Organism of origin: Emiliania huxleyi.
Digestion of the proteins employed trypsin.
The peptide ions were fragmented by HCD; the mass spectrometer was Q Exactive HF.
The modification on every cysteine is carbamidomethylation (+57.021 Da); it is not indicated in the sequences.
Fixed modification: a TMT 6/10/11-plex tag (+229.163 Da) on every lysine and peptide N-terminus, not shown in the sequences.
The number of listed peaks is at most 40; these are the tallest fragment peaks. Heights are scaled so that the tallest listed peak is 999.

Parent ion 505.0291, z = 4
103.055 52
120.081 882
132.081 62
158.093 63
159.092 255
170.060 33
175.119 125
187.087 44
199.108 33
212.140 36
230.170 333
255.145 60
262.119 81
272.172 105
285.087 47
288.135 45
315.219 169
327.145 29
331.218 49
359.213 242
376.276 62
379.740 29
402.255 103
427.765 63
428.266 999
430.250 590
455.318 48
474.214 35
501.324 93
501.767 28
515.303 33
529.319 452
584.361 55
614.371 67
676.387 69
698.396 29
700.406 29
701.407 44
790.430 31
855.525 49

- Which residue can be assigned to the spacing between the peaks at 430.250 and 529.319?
  The gap is 99.069, which matches valine (V), residue mass 99.068.

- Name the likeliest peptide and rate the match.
  - EAVFNAWDPEKPR | confident

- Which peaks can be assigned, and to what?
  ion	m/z
y1	175.119
y2	272.172
y3^2	315.219
y4^2	379.740
y5	855.525
y5^2	428.266
b1	359.213
b2	430.250
b3	529.319
b4	676.387
b5	790.430
y1-17	158.093
y2-17	255.145
a1	331.218
a2	402.255
a3	501.324
FN internal	262.119
KP internal	455.318
PEK internal	584.361
immonium F	120.081
immonium W	159.092
whole tag	230.170

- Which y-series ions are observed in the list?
  y1, y2, y3, y4 and y5.